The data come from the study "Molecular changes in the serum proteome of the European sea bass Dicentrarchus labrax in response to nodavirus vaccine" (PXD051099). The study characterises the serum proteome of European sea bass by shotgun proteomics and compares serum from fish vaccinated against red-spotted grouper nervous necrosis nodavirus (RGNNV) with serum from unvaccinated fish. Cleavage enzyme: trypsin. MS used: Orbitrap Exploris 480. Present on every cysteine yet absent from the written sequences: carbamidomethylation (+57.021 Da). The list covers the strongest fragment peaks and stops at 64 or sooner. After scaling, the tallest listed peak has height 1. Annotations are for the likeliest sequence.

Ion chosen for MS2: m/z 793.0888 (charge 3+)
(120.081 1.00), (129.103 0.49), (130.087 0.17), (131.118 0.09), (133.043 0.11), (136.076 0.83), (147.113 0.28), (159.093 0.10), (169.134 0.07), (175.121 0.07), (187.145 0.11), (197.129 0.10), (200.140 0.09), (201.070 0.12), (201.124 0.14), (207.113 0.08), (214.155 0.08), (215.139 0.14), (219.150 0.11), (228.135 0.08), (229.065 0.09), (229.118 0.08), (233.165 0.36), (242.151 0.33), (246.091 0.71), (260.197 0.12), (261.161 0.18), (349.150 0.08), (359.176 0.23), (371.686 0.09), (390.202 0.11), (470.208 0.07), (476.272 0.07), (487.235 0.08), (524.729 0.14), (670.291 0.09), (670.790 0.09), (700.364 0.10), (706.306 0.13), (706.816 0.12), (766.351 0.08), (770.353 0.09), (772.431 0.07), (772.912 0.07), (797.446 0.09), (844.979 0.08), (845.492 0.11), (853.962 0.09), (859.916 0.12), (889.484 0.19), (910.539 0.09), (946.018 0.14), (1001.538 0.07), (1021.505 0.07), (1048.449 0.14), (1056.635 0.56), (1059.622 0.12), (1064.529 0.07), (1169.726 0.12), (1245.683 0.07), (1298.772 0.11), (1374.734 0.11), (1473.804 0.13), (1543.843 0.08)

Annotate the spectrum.
136.08 immonium Y, 246.09 b2, 1056.64 y9, 129.10 y1-H2O, 147.11 y1, 359.18 b3, 889.48 y15^2, 130.09 y1-NH3, 946.02 y16^2, 260.20 y2, 1169.73 y10, 1298.77 y11, 853.96 y14^2, 229.07 b2-NH3, 349.15 int(AYN), 1543.84 y13, 487.24 b4, 476.27 y4, 772.43 y13^2, 470.21 b4-NH3, 1001.54 y17-NH3^2

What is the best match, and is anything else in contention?
MNLQIAYNMEIPKEILSELK
Confidence: near certain, 99%
Looks chimeric with: FIEVSITIVEDATISDKINLR/3 at m/z 792.77, with 175.12 y1, 261.16 b2, 390.20 b3, 845.49 y7, 1059.62 y9, 1245.68 y11, 1374.73 y12, 1473.80 y13